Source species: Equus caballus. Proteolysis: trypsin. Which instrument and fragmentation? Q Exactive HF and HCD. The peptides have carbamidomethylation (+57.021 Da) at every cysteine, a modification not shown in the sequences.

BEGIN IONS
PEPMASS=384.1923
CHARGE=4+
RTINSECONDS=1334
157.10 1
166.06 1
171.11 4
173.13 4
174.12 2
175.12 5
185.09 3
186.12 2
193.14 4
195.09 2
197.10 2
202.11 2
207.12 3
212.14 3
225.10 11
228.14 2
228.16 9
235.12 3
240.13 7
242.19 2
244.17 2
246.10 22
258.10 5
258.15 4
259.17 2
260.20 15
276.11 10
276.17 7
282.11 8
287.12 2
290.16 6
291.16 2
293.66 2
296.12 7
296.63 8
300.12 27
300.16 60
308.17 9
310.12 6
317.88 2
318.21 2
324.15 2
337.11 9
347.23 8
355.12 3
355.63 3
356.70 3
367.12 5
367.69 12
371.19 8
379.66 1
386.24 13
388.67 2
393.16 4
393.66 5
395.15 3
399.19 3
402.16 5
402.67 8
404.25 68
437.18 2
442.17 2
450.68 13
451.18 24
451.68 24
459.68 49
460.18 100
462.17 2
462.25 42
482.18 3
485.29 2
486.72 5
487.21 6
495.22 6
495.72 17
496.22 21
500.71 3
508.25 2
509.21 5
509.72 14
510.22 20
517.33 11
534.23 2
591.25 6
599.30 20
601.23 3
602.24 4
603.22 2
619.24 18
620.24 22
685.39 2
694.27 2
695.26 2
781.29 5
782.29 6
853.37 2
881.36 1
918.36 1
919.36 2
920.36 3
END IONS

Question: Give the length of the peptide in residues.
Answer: The peptide has 14 residues.

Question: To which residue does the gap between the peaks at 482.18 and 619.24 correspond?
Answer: The gap equals 137.06 and corresponds to histidine (H), which has a residue mass of 137.06.

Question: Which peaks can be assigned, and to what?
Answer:
260.20: y2
347.23: y3
174.12: y3^2
404.25: y4
517.33: y5
259.17: y5^2
225.10: b2
482.18: b4
619.24: b5
310.12: b5^2
402.16: b7^2
918.36: b8
459.68: b8^2
509.21: b9^2
242.19: y2-H2O
386.24: y4-H2O
367.12: b3-H2O
601.23: b5-H2O
393.16: b7-H2O^2
450.68: b8-H2O^2
197.10: a2
591.25: a5
240.13: int. LGS-H2O
258.15: int. LGS
282.11: int. PSD-H2O
300.12: int. PSD
395.15: int. CPH
399.19: int. PSDV
437.18: int. HPSD
534.23: int. PHPSD

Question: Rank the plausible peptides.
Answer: HSCPHPSDVLGSLK
Confidence in the match: 0.99
Other candidates: nothing close